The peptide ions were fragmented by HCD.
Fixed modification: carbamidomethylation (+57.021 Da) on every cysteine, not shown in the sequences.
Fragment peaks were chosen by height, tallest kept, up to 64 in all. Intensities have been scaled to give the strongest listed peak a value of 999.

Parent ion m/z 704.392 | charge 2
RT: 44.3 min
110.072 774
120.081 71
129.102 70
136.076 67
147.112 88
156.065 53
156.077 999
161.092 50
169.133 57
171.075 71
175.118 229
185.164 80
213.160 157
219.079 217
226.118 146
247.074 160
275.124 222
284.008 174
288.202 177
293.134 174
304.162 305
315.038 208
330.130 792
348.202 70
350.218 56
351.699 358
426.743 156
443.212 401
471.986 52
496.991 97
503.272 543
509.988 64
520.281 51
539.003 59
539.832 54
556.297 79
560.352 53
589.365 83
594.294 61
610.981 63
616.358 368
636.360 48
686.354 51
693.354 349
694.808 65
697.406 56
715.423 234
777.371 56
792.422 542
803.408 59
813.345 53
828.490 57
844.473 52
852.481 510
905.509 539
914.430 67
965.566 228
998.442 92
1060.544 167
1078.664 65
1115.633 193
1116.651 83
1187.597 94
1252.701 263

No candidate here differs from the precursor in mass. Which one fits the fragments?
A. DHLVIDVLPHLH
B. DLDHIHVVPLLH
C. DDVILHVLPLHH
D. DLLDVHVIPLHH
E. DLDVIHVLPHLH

DDVILHVLPLHH, option C. Matched b and y ions stand at 8 for A, 3 for B, 19 for C, 13 for D and 13 for E.

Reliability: 99%
Labelled peaks:
y1	156.077
b3	330.130
imm(H)	110.072
y4	503.272
b7	792.422
b8	905.509
y7	852.481
b4	443.212
y5	616.358
b6	693.354
b11	1252.701
y6	715.423
y8	965.566
y2-H2O	275.124
b10	1115.633
y2	293.134
int(VI)	213.160
y7++	426.743
y10++	589.365
int(VI-CO)	185.164
b5	556.297
int(PLH)	348.202
y9	1078.664
int(LHV)	350.218
y9++	539.832